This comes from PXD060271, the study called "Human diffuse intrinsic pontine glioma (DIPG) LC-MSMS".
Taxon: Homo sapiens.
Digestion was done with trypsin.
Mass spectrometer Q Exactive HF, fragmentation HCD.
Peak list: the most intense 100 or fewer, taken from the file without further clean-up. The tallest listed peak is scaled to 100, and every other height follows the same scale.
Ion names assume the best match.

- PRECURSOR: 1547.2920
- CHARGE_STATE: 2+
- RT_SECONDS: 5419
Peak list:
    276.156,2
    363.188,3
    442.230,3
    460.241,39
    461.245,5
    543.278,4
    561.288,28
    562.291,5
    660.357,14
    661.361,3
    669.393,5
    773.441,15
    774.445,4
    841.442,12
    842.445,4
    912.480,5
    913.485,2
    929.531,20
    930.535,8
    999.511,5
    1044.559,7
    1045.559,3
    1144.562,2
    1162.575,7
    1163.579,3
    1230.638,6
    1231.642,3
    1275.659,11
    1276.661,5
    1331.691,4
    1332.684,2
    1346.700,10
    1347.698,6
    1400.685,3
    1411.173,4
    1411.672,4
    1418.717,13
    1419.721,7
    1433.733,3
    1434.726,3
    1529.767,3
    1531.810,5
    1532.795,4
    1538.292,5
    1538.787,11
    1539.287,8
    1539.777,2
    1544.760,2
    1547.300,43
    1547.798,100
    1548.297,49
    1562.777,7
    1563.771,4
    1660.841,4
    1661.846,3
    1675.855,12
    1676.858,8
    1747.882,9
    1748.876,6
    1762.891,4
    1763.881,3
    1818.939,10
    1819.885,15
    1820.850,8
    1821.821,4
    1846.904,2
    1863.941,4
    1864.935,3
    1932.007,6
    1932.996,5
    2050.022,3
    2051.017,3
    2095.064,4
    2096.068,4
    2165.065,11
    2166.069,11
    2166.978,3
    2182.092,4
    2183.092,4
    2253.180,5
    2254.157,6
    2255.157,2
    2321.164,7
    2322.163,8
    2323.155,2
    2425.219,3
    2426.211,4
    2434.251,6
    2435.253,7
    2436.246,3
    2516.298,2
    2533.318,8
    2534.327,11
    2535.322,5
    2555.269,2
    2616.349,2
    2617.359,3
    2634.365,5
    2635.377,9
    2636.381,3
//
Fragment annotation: 276.156 y(2), 363.188 y(3), 442.230 y(4)-H2O, 460.241 y(4), 461.245 y(4) M+1, 543.278 y(5)-H2O, 561.288 y(5), 562.291 y(5) M+1, 660.357 y(6), 661.361 y(6) M+1, 669.393 b(6), 773.441 y(7), 774.445 y(7) M+1, 841.442 b(8), 842.445 b(8) M+1, 912.480 b(9), 913.485 b(9) M+1, 929.531 y(9), 930.535 y(9) M+1, 999.511 b(10), 1044.559 y(10), 1045.559 y(10) M+1, 1144.562 b(11)-H2O, 1162.575 b(11), 1163.579 b(11) M+1, 1230.638 y(11), 1231.642 y(11) M+1, 1275.659 b(12), 1276.661 b(12) M+1, 1331.691 y(12), 1332.684 y(12) M+1, 1346.700 b(13), 1347.698 b(13) M+1, 1418.717 y(13), 1419.721 y(13) M+1, 1433.733 b(14), 1434.726 b(14) M+1, 1531.810 y(14), 1538.292 p-H2O^2, 1538.787 p-NH3^2, 1539.287 p-NH3^2 M+1, 1539.777 p-NH3^2 M+2, 1544.760 b(15)-H2O, 1547.300 p^2, 1547.798 p^2 M+1, 1548.297 p^2 M+2, 1562.777 b(15), 1563.771 b(15) M+1, 1660.841 y(15), 1661.846 y(15) M+1, 1675.855 b(16), 1676.858 b(16) M+1, 1747.882 y(16), 1748.876 y(16) M+1, 1762.891 b(17), 1763.881 b(17) M+1, 1818.939 y(17), 1846.904 b(18)-NH3, 1863.941 b(18), 1864.935 b(18) M+1, 1932.007 y(18), 1932.996 y(18) M+1, 2050.022 b(19), 2051.017 b(19) M+1, 2095.064 y(19), 2096.068 y(19) M+1, 2165.065 b(20), 2166.069 b(20) M+1, 2182.092 y(20), 2183.092 y(20) M+1, 2321.164 b(22), 2322.163 b(22) M+1, 2323.155 b(22) M+2, 2434.251 b(23), 2435.253 b(23) M+1, 2436.246 b(23) M+2, 2533.318 b(24), 2534.327 b(24) M+1, 2535.322 b(24) M+2, 2616.349 b(25)-H2O, 2617.359 b(25)-H2O M+1, 2634.365 b(25), 2635.377 b(25) M+1, 2636.381 b(25) M+2
Peptide call: KILGQEGDASYLASEISTWDGVIVTPSEK
Conf.: 99%
Modified residues: none; Theoretical neutral mass: 3092.5554 Da; Share of listed intensity explained: 91%; Bond coverage: 20 of 28; Protein: Interleukin enhancer-binding factor 2 (ILF2, Q12905); Location: 328-356; Measured neutral mass: 3092.569 Da; Order not fixed by the main ion series: K1-E6, G7-D8, G21-V22, E28-K29